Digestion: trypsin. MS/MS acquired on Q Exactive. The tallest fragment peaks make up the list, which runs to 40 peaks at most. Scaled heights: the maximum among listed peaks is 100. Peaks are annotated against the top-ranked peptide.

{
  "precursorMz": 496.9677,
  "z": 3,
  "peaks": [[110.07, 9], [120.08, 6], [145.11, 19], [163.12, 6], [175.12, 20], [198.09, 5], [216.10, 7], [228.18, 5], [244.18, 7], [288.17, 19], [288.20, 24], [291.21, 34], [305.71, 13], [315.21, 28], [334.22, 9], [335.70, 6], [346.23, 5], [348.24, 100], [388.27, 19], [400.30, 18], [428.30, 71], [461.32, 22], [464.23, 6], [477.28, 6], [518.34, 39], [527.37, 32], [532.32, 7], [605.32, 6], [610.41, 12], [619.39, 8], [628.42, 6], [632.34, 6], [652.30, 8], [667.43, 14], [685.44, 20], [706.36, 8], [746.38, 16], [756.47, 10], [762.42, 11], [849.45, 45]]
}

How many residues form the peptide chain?
It contains 13 residues.

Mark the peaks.
- y1, 291.21
- y2, 348.24
- y3, 461.32
- y4, 518.34
- y5, 619.39
- b1, 244.18
- b2, 315.21
- b3, 428.30
- b4, 527.37
- b5, 628.42
- b6, 685.44
- b7, 756.47
- b5-H2O, 610.41
- b6-H2O, 667.43
- a3, 400.30
- NT-H2O internal, 198.09
- NT internal, 216.10
- tag ion, 145.11

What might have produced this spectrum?
- (itraq4)-VAIVTGANTGIGK(itraq4): 90%

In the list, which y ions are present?
y1, y2, y3, y4 and y5.

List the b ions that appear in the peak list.
b1, b2, b3, b4, b5, b6 and b7.